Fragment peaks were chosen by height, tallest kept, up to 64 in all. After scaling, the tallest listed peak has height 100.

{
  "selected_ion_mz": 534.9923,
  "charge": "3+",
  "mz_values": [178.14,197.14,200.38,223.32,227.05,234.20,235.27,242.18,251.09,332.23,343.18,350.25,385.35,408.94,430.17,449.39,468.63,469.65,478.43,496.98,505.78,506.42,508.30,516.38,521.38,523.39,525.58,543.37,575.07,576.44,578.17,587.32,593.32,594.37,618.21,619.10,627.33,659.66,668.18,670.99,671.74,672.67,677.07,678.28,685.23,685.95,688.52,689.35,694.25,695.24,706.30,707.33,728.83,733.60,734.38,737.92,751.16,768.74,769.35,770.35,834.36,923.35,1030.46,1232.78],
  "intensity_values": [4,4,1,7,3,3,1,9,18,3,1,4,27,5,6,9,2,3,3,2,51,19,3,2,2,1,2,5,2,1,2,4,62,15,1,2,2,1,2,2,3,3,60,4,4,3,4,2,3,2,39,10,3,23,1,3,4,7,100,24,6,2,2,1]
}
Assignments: y2+ +SK at 234.20 | y4+ +PV at 430.17 | y5+ +I at 543.37 | y7+ +PE at 769.35 | y7++ at 385.35 | y8++ +K at 449.39 | y9++ +L at 505.78 | y12++ +VQD at 677.07 | y13++ +I at 733.60 | b2+ +HI at 251.09 | b3+ +V at 350.25 | b5+ +QD at 593.32 | b6+ +L at 706.30 | b7+ +K at 834.36 | b10++ +PEI at 587.32 | b12++ +PV at 685.23 | b13++ +S at 728.83 | b3-H2O+ at 332.23 | b5+ iso1 at 594.37 | b6+ iso1 at 707.33 | y7+ iso1 at 770.35
Likeliest peptide: HIVQDLKPEIPVSK - near certain
PTMs: none
Formula: C73H123N19O21
Theoretical neutral mass: 1601.9141 Da
Bonds covered: 10 of 13
Source protein: Small ribosomal subunit protein RACK1z (RACK1A, P49027)
Location: 282-295
Protein's organism: Oryza sativa
Neutral mass: 1601.955 Da

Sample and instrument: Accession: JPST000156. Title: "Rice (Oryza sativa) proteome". The material is from Oryza sativa. Sample details: material: undifferentiated cultured cells; extract: tryptic digest; fraction: SCX fraction 5. Proteolytic enzyme: trypsin. What were the spectra measured on? LTQ Orbitrap. The fragment scans are low resolution (about ±0.5 m/z).